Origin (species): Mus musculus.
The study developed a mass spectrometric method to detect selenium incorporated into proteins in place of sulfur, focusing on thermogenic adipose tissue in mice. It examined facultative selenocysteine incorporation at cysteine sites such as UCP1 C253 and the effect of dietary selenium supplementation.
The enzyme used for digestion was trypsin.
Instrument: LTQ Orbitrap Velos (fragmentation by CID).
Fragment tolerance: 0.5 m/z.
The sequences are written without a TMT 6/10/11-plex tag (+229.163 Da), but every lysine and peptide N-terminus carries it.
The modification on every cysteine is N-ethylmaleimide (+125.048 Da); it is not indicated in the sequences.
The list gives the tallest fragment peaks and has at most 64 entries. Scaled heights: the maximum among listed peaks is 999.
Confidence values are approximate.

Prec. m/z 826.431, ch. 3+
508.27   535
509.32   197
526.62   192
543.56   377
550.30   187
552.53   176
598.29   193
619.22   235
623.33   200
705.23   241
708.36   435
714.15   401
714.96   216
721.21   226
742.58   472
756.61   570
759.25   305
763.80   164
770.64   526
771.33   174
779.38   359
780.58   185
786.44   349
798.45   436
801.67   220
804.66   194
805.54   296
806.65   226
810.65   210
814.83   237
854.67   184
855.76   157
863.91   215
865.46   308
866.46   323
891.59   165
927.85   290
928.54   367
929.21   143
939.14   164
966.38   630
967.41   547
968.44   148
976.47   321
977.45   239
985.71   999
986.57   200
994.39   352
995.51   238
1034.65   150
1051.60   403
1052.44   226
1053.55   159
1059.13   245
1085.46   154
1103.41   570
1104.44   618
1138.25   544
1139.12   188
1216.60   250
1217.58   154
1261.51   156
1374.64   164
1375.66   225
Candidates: {"DSYIASQGPLLHTIEDFWR": "near certain, 99%"}
Chemical formula: C111[13C]4H170N27[15N]O33; Bond coverage: 13 of 18; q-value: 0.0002; Species: Mus musculus; Measured neutral mass: 2476.271 Da
Marked peaks: [(508.27, "y3"), (509.32, "y3 isotope"), (552.53, "y8++"), (623.33, "y4"), (708.36, "b4"), (714.15, "y11++"), (742.58, "y12++"), (756.61, "b12++"), (779.38, "b5"), (780.58, "b5 isotope"), (854.67, "b14-H2O++"), (863.91, "b14++"), (865.46, "y6"), (866.46, "b6"), (927.85, "b15++"), (966.38, "y7"), (976.47, "b7-H2O or b16-H2O++"), (985.71, "b16++"), (994.39, "b7"), (995.51, "b7 isotope"), (1051.60, "b8"), (1052.44, "b8 isotope"), (1059.13, "b17++"), (1085.46, "y8-H2O"), (1103.41, "y8"), (1216.60, "y9"), (1217.58, "y9 isotope"), (1261.51, "b10"), (1374.64, "b11")]